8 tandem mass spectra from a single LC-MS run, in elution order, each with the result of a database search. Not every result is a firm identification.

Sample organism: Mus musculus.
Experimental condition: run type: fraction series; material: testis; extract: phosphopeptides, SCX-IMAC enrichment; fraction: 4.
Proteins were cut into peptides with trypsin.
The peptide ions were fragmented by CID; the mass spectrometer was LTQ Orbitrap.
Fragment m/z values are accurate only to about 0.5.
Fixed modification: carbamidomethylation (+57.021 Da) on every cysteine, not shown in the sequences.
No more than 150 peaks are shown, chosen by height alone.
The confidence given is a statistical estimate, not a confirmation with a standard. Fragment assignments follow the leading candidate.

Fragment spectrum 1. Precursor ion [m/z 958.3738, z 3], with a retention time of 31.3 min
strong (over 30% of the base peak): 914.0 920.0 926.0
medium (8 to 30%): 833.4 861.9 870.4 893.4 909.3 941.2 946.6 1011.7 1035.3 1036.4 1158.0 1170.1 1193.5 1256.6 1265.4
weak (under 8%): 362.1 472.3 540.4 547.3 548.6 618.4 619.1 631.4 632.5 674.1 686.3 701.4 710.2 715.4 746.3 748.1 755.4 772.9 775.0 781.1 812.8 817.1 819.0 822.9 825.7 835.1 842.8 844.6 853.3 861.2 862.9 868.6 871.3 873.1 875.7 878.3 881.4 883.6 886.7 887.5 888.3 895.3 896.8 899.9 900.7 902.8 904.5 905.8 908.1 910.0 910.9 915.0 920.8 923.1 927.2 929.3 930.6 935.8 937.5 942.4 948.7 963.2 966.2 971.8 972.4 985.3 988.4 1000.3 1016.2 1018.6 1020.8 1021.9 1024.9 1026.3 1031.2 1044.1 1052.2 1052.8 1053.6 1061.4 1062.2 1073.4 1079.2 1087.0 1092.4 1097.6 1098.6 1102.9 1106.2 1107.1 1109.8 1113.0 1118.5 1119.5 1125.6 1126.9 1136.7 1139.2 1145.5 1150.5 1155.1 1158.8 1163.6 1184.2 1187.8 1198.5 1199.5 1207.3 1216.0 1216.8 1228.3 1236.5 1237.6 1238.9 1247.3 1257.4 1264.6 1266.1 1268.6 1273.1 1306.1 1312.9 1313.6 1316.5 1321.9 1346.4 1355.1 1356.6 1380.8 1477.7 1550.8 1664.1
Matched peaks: y3 362.1 | y5 547.3 | y6 618.4 | y7 746.3 | y8 833.4 | b16(2+) 870.4 | b18-H3PO4(2+) 914.0 | b17(2+) 920.0 | precursor-H3PO4(3+) 926.0 | b19-H2O(2+) 1011.7 | y10 1035.3 | y10 M+1 1036.4 | b24(2+) 1256.6 | b25-H3PO4(2+) 1264.6 | y23(2+) 1265.4
Call: SGSLGS(+79.97)SNGDS(+79.97)DTEREVSDSQAGQNTK
Probability correct: 30%
Competing matches: SGSLGSS(+79.97)NGDS(+79.97)DTEREVSDSQAGQNTK (20%); SGSLGS(+79.97)S(+79.97)NGDSDTEREVSDSQAGQNTK (15%); S(+79.97)GSLGSSNGDS(+79.97)DTEREVSDSQAGQNTK (5%)
Same sequence; the site is what is uncertain.

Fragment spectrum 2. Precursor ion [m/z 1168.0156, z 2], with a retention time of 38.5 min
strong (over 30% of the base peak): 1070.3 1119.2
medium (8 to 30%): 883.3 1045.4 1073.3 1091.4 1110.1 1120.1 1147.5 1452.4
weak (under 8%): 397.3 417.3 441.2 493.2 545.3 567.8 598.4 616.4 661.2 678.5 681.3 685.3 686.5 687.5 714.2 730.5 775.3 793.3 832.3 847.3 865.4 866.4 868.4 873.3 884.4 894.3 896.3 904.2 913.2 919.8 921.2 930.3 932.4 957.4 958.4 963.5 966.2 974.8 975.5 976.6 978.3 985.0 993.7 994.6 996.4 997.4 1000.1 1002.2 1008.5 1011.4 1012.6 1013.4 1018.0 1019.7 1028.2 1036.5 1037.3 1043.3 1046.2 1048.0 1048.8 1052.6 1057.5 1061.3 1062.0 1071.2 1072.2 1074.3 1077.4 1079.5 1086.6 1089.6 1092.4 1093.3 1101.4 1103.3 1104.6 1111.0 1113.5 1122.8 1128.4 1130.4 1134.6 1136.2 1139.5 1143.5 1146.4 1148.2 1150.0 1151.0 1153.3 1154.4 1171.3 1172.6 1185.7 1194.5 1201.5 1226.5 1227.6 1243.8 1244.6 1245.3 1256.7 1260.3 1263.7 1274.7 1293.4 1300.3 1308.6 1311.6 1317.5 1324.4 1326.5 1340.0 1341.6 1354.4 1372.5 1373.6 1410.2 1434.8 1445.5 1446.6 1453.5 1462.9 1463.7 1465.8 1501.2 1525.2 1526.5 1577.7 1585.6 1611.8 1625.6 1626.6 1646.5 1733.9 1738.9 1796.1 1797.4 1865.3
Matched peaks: b4-H3PO4 493.2 | y8-H2O 865.4 | y8-H2O M+1 866.4 | b6 873.3 | y8 883.3 | y8 M+1 884.4 | y9 996.4 | b9-H3PO4 1073.3 | b9-H3PO4 M+1 1074.3 | precursor-H3PO4(2+) 1119.2 | y11-H2O 1146.4 | y11-NH3 1147.5 | b9-H2O 1153.3 | b9-H2O M+1 1154.4 | b12-H3PO4 1354.4 | b12 1452.4 | b12 M+1 1453.5
Call: (-17.03)-QRRS(+79.97)S(+79.97)DQAVPAIPTSNSYSK
Probability correct: 45%
Competing matches: (-17.03)-QRRS(+79.97)SDQAVPAIPTSNSYS(+79.97)K (15%); (-17.03)-QRRSS(+79.97)DQAVPAIPTSNSYS(+79.97)K (10%)
Same sequence; the site is what is uncertain.

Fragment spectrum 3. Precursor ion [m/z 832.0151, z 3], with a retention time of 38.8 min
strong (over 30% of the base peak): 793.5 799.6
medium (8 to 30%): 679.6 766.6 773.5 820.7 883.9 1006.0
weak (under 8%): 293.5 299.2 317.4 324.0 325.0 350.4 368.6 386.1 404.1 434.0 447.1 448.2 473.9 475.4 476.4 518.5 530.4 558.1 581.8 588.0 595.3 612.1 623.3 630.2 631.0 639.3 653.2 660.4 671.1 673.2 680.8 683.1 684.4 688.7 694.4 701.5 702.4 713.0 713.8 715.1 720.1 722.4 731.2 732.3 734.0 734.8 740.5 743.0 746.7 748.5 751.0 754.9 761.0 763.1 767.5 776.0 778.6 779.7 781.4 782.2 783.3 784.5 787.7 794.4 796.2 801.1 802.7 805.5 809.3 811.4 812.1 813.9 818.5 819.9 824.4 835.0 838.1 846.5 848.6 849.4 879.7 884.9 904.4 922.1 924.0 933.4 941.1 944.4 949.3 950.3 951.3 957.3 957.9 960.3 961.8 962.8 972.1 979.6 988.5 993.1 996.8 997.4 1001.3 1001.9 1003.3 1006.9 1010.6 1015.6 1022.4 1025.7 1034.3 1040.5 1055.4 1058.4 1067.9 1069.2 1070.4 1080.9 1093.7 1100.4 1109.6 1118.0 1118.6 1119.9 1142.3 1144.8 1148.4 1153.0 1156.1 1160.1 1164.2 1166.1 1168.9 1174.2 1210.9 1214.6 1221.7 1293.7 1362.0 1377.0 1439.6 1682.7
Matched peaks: y5 475.4 | y5 M+1 476.4 | y13(2+) 679.6 | y14-H3PO4(2+) 713.8 | y14(2+) 763.1 | y22-H2O(3+) 773.5 | b8-H2O 781.4 | precursor-H3PO4(3+) 799.6 | y15(2+) 819.9 | y16(2+) 848.6 | y17(2+) 883.9 | y9 904.4 | b19-H3PO4(2+) 961.8 | b19-H2O(2+) 1001.3 | y19(2+) 1006.0 | y20-H3PO4(2+) 1040.5
Call: TGTGS(+79.97)PFAGNS(+79.97)PAREGEQDAGSLK
Probability correct: 95%
Competing matches: nothing close
Modifications: phosphorylation on S5 and phosphorylation on S11; Molecular formula: C96H154N30O44P2; Matched intensity: 45%; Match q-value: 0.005; Taxon: Mus musculus

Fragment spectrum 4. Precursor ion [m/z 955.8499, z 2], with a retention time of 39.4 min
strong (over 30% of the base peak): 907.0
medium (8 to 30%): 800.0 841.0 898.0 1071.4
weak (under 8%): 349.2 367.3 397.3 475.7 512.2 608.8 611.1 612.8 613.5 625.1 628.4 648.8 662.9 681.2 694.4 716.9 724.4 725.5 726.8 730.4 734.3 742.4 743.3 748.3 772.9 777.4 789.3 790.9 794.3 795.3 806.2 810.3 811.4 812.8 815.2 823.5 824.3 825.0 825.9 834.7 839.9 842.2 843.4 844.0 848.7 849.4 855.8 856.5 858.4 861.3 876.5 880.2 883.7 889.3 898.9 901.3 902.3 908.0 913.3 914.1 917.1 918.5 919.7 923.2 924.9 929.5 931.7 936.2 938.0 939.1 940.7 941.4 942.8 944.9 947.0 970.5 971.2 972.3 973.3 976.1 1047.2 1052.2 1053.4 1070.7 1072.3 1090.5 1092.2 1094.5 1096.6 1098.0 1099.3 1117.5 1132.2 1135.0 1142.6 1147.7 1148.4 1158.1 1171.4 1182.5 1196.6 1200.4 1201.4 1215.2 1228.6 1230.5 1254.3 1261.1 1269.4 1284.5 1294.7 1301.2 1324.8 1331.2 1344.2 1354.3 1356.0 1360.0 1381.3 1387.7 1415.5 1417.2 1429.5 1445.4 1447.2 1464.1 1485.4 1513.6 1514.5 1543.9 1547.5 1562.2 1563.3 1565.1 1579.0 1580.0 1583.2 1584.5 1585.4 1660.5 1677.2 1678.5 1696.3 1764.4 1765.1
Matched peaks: y6 681.2 | b7-H3PO4 742.4 | b7-H3PO4 M+1 743.3 | y14-H3PO4(2+) 800.0 | y7-NH3 824.3 | y7 841.0 | y7 M+1 842.2 | y14(2+) 848.7 | precursor-H3PO4(2+) 907.0 | a8 913.3 | b8-H2O 923.2 | b8 941.4 | y8 970.5 | b9-H3PO4 972.3 | b9-H3PO4 M+1 973.3 | y9 1071.4 | y9 M+1 1072.3 | y10 1200.4 | y10 M+1 1201.4
Call: TLLS(+79.97)DTETECGCDDSK
Probability correct: 85%
Competing matches: nothing close
Modifications: phosphorylation on S4; Molecular formula: C70H116N19O37PS2; Matched intensity: 48%; Taxon: Mus musculus

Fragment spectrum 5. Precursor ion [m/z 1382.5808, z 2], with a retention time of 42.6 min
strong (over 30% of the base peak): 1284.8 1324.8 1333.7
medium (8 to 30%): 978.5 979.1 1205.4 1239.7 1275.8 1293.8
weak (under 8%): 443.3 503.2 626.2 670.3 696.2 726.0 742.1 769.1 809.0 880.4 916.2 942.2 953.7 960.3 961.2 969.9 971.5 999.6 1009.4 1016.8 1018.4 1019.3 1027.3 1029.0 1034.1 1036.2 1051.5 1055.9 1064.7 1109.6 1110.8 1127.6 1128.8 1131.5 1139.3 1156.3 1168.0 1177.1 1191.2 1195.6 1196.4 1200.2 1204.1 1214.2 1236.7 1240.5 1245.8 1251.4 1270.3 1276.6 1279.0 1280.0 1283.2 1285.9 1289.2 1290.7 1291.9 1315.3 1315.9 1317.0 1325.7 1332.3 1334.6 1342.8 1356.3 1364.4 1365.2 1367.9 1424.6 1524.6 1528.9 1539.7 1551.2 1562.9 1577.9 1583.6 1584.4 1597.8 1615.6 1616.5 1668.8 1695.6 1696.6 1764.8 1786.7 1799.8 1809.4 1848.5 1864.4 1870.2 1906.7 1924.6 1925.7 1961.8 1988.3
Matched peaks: y19(2+) 978.5 | y21(2+) 1064.7 | y24-H3PO4(2+) 1156.3 | y24(2+) 1205.4 | y25-H3PO4(2+) 1239.7 | y13-H2O or b14-H3PO4 1324.8 | precursor-H3PO4(2+) 1333.7
Call: MGS(+79.97)GGS(+79.97)GDGPSVSWSQQTRPAAAVTGR
Probability correct: 65%
Competing matches: MGS(+79.97)GGSGDGPS(+79.97)VSWSQQTRPAAAVTGR (10%); MGSGGS(+79.97)GDGPS(+79.97)VSWSQQTRPAAAVTGR (5%)
Same sequence; the site is what is uncertain.

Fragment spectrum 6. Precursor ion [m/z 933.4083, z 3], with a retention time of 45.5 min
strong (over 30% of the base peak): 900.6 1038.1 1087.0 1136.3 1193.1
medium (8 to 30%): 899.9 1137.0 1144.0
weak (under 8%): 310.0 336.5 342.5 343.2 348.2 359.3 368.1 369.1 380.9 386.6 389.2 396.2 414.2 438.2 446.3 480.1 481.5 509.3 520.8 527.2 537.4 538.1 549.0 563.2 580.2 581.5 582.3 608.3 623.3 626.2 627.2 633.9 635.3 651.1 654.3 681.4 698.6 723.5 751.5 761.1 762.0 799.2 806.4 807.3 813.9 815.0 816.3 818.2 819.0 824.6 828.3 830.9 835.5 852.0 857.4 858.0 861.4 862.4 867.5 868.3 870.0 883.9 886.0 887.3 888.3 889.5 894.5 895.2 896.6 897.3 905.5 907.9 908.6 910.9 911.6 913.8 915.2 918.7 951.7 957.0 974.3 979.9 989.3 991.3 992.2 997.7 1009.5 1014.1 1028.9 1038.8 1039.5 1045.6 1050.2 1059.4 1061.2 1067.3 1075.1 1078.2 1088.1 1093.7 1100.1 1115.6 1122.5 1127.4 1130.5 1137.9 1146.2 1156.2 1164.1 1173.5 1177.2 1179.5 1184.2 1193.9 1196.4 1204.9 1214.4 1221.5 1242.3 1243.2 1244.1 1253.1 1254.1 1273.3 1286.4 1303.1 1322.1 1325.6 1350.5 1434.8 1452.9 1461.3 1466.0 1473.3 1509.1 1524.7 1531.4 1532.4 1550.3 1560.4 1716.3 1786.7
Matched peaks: b5-H2O 396.2 | y9-H3PO4(2+) 480.1 | b6-H2O 509.3 | b6 527.2 | b7-H2O 608.3 | b7 626.2 | b7 M+1 627.2 | y15-H2O(2+) 883.9 | y17(2+) 957.0 | y19-H3PO4(2+) or y18(2+) 1038.1 | y19(2+) 1087.0 | y20-H2O(2+) 1127.4 | y20(2+) 1136.3 | y21-H3PO4(2+) 1144.0 | y21-H2O(2+) 1184.2 | y21(2+) 1193.1 | b24-H3PO4(2+) 1242.3 | y24(2+) 1322.1
Call: VGASVLVPYGAESSEES(+79.97)DEES(+79.97)KGLAK
Probability correct: 35%
Competing matches: VGASVLVPYGAES(+79.97)SEESDEES(+79.97)KGLAK (10%); VGASVLVPYGAESS(+79.97)EESDEES(+79.97)KGLAK (10%); VGASVLVPY(+79.97)GAES(+79.97)SEESDEESKGLAK (5%)
Same sequence; the site is what is uncertain.

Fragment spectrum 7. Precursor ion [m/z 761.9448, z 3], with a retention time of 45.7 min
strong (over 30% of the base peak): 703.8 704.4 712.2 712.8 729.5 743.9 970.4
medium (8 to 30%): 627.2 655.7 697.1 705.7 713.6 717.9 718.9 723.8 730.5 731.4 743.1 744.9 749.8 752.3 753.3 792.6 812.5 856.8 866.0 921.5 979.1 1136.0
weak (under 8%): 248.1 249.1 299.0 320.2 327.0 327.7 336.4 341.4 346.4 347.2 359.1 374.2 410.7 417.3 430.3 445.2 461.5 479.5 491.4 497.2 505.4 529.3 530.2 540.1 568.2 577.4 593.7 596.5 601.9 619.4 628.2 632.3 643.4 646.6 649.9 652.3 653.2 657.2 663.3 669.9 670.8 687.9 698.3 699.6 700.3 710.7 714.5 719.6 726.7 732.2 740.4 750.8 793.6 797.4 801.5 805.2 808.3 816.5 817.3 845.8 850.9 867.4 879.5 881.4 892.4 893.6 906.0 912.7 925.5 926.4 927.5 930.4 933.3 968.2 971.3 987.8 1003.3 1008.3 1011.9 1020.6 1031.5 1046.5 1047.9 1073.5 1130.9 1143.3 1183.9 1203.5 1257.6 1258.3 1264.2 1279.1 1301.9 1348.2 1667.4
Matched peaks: a2 299.0 | b2 327.0 | y5 577.4 | b10(2+) 697.1 | b5 700.3 | b11-H3PO4(2+) 712.2 | precursor-H3PO4(3+) 729.5 | y12-H3PO4(2+) 743.9 | b11-H2O(2+) 752.3 | y12(2+) 792.6 | y13-H3PO4(2+) 801.5 | b12-H3PO4(2+) 805.2 | y14-H3PO4(2+) 866.0 | b6 867.4 | y7 892.4 | y7 M+1 893.6 | y15-H3PO4(2+) 930.4 | y15-H2O(2+) 970.4 | y15(2+) 979.1 | y8 1020.6
Call: YYEEDS(+79.97)DS(+79.97)DKEWM(+15.99)AALR
Probability correct: 90%
Competing matches: nothing close
Modifications: phosphorylation on S6, phosphorylation on S8 and oxidation on M13; Molecular formula: C91H132N22O41P2S; Matched intensity: 34%; Taxon: Mus musculus

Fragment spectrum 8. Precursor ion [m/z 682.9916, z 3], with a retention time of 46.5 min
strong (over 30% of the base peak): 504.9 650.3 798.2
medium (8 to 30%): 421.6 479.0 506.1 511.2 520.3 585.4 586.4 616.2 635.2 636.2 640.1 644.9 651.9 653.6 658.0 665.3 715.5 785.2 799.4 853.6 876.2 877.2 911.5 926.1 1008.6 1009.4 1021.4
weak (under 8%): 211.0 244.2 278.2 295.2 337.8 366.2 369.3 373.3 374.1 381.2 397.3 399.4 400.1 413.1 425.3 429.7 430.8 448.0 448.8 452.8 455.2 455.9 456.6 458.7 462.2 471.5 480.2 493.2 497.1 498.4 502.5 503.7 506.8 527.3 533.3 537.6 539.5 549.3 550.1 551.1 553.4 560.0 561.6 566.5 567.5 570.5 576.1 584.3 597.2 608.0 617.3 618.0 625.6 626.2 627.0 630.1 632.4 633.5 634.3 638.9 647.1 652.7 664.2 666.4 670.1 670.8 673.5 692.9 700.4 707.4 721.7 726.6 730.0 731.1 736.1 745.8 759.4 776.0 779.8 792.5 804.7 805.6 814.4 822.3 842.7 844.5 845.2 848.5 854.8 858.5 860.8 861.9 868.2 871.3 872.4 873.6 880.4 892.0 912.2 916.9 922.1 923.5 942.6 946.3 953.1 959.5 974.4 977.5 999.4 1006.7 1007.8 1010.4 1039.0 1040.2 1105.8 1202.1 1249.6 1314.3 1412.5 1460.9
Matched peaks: y2 244.2 | b4 479.0 | b4 M+1 480.2 | y8(2+) 504.9 | b9-H2O(2+) 511.2 | b6-H3PO4 549.3 | y9(2+) 586.4 | b11-H2O(2+) 616.2 | y5 635.2 | y5 M+1 636.2 | b6 647.1 | y11-H3PO4(2+) 651.9 | b12-H3PO4(2+) 658.0 | y6-H3PO4 700.4 | y13(2+) 785.2 | y6 798.2 | y6 M+1 799.4 | b15-H3PO4(2+) 853.6 | b8 876.2 | b8 M+1 877.2 | y7 911.5 | y15(2+) 926.1 | y8 1008.6 | y8 M+1 1009.4 | b9-H2O 1021.4 | b11 1249.6 | b12 1412.5
Call: VPDS(+79.97)PATKYPIYPLT(+79.97)PK
Probability correct: 98%
Competing matches: nothing close
Modifications: phosphorylation on S4 and phosphorylation on T15; Molecular formula: C90H141N19O31P2; Matched intensity: 38%; Taxon: Mus musculus